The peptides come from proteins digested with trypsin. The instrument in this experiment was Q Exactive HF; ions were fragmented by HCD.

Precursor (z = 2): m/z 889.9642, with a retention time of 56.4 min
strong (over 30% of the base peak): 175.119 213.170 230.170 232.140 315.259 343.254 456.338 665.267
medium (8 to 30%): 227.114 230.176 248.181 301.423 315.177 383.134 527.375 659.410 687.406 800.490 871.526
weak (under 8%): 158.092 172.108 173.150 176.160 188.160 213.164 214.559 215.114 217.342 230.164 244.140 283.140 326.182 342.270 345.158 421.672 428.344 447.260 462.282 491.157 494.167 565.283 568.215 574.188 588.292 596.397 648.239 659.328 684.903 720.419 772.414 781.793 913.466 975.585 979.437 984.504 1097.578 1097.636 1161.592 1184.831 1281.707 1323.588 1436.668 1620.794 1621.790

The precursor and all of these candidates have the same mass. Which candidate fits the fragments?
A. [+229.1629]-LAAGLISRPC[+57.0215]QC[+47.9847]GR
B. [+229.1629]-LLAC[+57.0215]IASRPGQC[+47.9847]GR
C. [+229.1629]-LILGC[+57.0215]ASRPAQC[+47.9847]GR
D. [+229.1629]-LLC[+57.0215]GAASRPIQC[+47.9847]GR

Candidate B. Number of matched b and y ions: 5 for A, 14 for B, 7 for C and 7 for D.

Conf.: fairly high
Fragment annotation: {"158.092": "y1-NH3", "175.119": "y1", "215.114": "y2-NH3", "230.170": "whole tag", "232.140": "y2", "244.140": "int(SR)", "283.140": "int(PGQ)", "315.177": "int(ASR)", "315.259": "a1", "343.254": "b1", "345.158": "int(LAC[+57.0215])", "383.134": "y3", "428.344": "a2", "456.338": "b2", "491.157": "int(PGQC[+47.9847]G)", "494.167": "y4-NH3", "527.375": "b3", "568.215": "y5", "648.239": "y6-NH3", "659.410": "a4", "665.267": "y6", "687.406": "b4", "800.490": "b5", "871.526": "b6", "979.437": "y9", "1097.636": "b8-NH3", "1323.588": "y12", "1436.668": "y13"}